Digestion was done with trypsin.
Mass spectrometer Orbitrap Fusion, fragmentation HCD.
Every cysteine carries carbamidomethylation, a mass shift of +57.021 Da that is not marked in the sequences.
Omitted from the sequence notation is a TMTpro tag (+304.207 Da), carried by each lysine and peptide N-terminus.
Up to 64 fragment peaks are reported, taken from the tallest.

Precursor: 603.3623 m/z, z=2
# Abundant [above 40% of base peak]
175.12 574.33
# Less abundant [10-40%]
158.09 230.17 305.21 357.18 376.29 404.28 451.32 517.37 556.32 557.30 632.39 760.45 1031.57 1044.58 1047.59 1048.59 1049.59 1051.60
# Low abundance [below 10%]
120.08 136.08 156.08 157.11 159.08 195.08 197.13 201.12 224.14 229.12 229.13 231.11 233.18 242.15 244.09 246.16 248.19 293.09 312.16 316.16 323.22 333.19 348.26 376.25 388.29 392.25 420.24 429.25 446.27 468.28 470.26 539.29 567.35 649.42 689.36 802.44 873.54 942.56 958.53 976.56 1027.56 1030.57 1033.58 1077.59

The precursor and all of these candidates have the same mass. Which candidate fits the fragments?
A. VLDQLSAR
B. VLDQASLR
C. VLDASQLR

VLDQLSAR, candidate A.

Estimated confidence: high
Ions assigned: y1-H2O at 157.11, y1-NH3 at 158.09, internal-SA at 159.08, y1 at 175.12, internal-LS at 201.12, internal-LD at 229.12, y2-NH3 at 229.13, internal-QL at 242.15, internal-DQ at 244.09, y2 at 246.16, tag ion at 305.21, y3-NH3 at 316.16, y3 at 333.19, internal-LDQ at 357.18, a1 at 376.29, b1 at 404.28, y4-NH3 at 429.25, y4 at 446.27, internal-LDQL at 470.26, b2 at 517.37, y5-H2O at 556.32, y5-NH3 at 557.30, y5 at 574.33, b3 at 632.39, y6 at 689.36, b4 at 760.45, y7 at 802.44, b5 at 873.54, b6-H2O at 942.56